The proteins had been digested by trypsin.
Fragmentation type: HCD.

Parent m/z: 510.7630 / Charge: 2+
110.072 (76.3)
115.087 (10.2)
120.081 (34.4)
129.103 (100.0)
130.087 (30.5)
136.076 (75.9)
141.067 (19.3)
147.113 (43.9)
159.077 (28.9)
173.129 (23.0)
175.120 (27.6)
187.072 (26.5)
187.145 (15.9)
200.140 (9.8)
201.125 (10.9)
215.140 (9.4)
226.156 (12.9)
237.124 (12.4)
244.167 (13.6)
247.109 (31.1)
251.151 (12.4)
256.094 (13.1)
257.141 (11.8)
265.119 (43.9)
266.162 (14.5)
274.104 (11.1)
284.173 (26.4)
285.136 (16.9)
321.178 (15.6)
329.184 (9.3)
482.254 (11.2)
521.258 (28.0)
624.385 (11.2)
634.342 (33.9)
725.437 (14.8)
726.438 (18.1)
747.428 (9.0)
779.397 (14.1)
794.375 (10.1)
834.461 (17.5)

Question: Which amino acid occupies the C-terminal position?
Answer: K = lysine.

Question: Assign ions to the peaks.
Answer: 147.113 (y1); 321.178 (y3); 521.258 (y5); 634.342 (y6); 747.428 (y7); 834.461 (y8); 482.254 (y9²⁺); 187.072 (b2); 274.104 (b3); 129.103 (y1-H2O); 130.087 (y1-NH3); 256.094 (b3-H2O); 159.077 (a2)

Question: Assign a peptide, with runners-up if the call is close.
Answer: GESLLAESSK (99%)